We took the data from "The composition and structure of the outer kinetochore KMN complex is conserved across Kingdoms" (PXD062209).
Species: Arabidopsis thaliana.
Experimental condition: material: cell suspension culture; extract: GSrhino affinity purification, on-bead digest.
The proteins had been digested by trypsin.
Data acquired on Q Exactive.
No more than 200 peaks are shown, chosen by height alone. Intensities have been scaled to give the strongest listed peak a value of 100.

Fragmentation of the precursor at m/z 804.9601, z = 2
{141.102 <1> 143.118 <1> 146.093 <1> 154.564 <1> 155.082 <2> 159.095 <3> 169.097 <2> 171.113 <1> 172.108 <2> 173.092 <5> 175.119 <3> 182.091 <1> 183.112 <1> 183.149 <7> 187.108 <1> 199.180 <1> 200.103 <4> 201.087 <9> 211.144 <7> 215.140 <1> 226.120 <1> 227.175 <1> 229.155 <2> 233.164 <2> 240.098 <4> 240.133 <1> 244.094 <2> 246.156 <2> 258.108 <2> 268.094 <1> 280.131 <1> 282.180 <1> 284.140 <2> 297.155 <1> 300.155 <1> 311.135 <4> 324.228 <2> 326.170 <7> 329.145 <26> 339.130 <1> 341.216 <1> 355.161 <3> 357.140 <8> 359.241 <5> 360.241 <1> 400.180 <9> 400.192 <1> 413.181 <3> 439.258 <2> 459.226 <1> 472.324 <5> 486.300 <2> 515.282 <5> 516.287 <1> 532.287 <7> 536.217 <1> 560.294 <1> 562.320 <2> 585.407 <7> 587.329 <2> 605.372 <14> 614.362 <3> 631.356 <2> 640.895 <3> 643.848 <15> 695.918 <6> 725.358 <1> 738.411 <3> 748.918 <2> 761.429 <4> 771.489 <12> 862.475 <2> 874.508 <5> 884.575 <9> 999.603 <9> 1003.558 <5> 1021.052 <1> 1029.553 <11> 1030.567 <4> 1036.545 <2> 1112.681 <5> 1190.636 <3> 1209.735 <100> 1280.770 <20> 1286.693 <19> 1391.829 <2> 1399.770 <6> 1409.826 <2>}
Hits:
1. AEQAPLDLWLIIAR, probability 99%
Calculated monoisotopic mass: 1607.9035 Da; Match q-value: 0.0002; Residues the ladder does not order: A1-E2
Assignments:
175.12 → y1
246.16 → y2
359.24 → y3
472.32 → y4
585.41 → y5
771.49 → y6
884.58 → y7
999.60 → y8
1112.68 → y9
1209.74 → y10
605.37 → y10^2
1280.77 → y11
640.90 → y11^2
201.09 → b2
329.15 → b3
400.18 → b4
695.92 → y12-H2O^2
311.14 → b3-H2O
173.09 → a2
141.10 → int. AP-CO
169.10 → int. AP
172.11 → int. QA-CO
183.15 → int. PL-CO
199.18 → int. LI-CO
200.10 → int. QA
211.14 → int. PL
227.18 → int. LI
240.10 → int. EQ-H2O
258.11 → int. EQ
282.18 → int. APL
297.16 → int. QAP
326.17 → int. PLD
439.26 → int. PLDL
360.24 → y3+i